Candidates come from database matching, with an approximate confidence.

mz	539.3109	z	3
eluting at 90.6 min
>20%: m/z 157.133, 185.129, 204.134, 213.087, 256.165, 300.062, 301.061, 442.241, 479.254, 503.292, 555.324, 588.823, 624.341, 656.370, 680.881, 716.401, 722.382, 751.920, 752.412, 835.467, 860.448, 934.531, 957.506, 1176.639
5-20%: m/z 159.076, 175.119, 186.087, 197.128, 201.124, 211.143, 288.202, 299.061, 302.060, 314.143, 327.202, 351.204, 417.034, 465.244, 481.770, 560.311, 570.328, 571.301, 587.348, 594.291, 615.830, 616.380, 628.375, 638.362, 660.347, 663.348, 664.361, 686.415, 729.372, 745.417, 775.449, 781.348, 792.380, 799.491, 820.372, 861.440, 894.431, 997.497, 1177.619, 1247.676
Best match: IAALAGGQVLKENFGK
Confidence: high
Could also be: none found
PTMs: none
Calculated mass: 1614.9093 Da
Mass error: +0.9 ppm
Intensity explained: 52%
Backbone bonds with an ion: 13 of 15
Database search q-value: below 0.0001
Ions assigned: a2 (157.13); b2 (185.13); internal GQ (186.09); y2 (204.13); b3 (256.17); internal AGGQ (314.14); internal AALA (327.20); y3 (351.20); y4 (465.24); y10^2+ (560.31); y11^2+ (588.82); y5 (594.29); y12-NH3^2+ (615.83); y12^2+ (624.34); y13^2+ (680.88); y14^2+ (716.40); y6 (722.38); y15^2+ (751.92); y7 (835.47); y8 (934.53); y11 (1176.64); y12 (1247.68)
Probable second peptide in the scan: RVGELTPDELNTLR, charge 3, m/z 538.29; its peaks: y1 (175.12); y2 (288.20); b4 (442.24); y4 (503.29); b5 (555.32); y5 (616.38); b6 (656.37); y6 (745.42); y7 (860.45); y8 (957.51); b9 (997.50)

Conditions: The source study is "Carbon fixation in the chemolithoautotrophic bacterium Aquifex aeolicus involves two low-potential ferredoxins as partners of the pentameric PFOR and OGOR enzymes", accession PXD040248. The analysed material came from Aquifex aeolicus. Recorded for this sample: strain: VF5; material: cells; medium: SME mineral medium with H2/CO2 and thiosulfate; time: late exponential phase; extract: soluble fraction. Protease: trypsin. The instrument was Q Exactive, and the fragmentation method was HCD.